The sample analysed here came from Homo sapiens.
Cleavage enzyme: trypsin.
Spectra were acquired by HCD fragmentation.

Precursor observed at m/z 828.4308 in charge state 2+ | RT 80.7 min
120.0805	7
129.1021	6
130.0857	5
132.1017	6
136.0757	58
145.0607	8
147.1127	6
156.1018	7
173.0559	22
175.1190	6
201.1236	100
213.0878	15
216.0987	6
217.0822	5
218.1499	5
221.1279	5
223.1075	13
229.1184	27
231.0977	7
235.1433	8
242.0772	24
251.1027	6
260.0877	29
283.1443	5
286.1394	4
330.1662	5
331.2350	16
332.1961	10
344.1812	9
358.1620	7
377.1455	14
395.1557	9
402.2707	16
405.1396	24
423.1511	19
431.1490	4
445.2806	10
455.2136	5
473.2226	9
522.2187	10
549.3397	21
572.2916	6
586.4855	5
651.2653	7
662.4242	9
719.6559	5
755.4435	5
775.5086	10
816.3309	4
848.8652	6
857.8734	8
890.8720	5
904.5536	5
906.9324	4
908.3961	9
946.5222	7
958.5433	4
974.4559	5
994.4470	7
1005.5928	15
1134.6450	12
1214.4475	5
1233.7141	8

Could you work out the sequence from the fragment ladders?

Since the precursor at m/z 828.4308 has charge 2+, its neutral mass is 1654.847 Da.

y ladder as read from the C-terminus, with water plus a proton (19.018) as the base:
y1 147.1127: +128.0949 = K
y2 218.1499: +71.0372 = A
y3 331.2350: +113.0851 = L/I
y4 402.2707: +71.0357 = A
y5 549.3397: +147.0690 = F
y6 662.4242: +113.0845 = L/I
y7 775.5086: +113.0844 = L/I
y8 904.5536: +129.0450 = E
y9 1005.5928: +101.0392 = T
y10 1134.6450: +129.0522 = E
y11 1233.7141: +99.0691 = V
Gap from the last y ion to MH+: 422.14 = an open gap

b ladder, read from the N-terminal end, beginning with a proton (1.007):
b? 173.0559: +172.0486 = tentatively D + G, order unknown
b? 260.0877: +87.0318 = S
b? 423.1511: +163.0634 = Y
b? 522.2187: +99.0676 = V
b? 651.2653: +129.0466 = E
b? 994.4470: +343.1817 = an open gap

Sequence with mass gaps: [172.0486 Da]SYVETELLFALAK. Read L as L or I.

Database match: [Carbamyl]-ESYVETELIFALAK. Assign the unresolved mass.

[Carbamyl]-E weighs 172.048, for the gap of 172.0486.
The whole peptide comes to 1654.845 Da, against 1654.847 measured.

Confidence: 99%
Peak identities: {"120.0805": "immonium F", "129.1021": "y1-H2O+", "130.0857": "y1-NH3+", "136.0757": "immonium Y", "145.0607": "a1+", "147.1127": "y1+", "173.0559": "b1+", "201.1236": "y2-NH3+", "213.0878": "int(ET-H2O)", "218.1499": "y2+", "223.1075": "int(SY-CO)", "229.1184": "int(VE)", "231.0977": "int(ET)", "242.0772": "b2-H2O+", "251.1027": "int(SY)", "260.0877": "b2+", "330.1662": "int(VET)", "331.2350": "y3+", "332.1961": "int(IFA)", "344.1812": "int(TEL)", "395.1557": "a3+", "402.2707": "y4+", "405.1396": "b3-H2O+", "423.1511": "b3+", "445.2806": "int(LIFA)", "473.2226": "int(ETEL)", "522.2187": "b4+", "549.3397": "y5+", "651.2653": "b5+", "662.4242": "y6+", "775.5086": "y7+", "904.5536": "y8+", "994.4470": "b8+", "1005.5928": "y9+", "1134.6450": "y10+", "1233.7141": "y11+"}